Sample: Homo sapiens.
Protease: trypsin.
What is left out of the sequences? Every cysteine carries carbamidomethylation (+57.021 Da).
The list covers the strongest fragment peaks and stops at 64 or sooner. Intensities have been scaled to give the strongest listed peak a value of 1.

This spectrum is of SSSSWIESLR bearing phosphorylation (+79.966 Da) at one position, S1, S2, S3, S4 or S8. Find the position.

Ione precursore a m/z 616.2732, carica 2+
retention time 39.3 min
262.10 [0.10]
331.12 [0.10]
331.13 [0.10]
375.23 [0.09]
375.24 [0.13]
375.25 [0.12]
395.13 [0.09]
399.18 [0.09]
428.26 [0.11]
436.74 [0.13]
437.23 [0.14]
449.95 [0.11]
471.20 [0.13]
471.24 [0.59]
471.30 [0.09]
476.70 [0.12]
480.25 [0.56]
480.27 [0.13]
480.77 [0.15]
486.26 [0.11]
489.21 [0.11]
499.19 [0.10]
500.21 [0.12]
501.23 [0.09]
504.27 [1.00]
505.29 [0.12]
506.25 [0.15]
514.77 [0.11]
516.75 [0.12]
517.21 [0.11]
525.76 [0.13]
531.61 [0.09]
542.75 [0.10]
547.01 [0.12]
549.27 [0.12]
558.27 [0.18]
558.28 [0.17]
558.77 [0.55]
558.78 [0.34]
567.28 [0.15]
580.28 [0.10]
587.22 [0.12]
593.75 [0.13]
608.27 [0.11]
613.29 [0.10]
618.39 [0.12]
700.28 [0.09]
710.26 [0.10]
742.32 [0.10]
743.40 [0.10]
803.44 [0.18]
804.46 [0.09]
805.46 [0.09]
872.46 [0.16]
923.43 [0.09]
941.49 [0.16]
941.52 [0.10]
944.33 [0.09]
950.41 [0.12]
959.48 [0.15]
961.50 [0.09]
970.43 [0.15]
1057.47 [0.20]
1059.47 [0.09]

Judged by b3 at 262.10 and y7 at 970.43, the fit is to S4 and not to S3. A fit to b3 at 262.10, y7 at 970.43 and y8 at 1057.47 is obtained with S4 and not with S2. The assignment to S4 agrees with b3 at 262.10, y7 at 970.43 and y8 at 1057.47, while the assignment to S1 does not. The residue carrying it is S4: SSSS(+79.97)WIESLR.

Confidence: firm
Fragment ions:
* 262.10 = b3
* 375.24 = y3
* 436.74 = y7-98(2+)
* 480.25 = y8-98(2+)
* 486.26 = y4-18
* 504.27 = y4
* 517.21 = b5-98
* 567.28 = prec-98(2+)
* 710.26 = b6-18
* 803.44 = y6
* 872.46 = y7-98
* 944.33 = b8
* 959.48 = y8-98
* 970.43 = y7
* 1057.47 = y8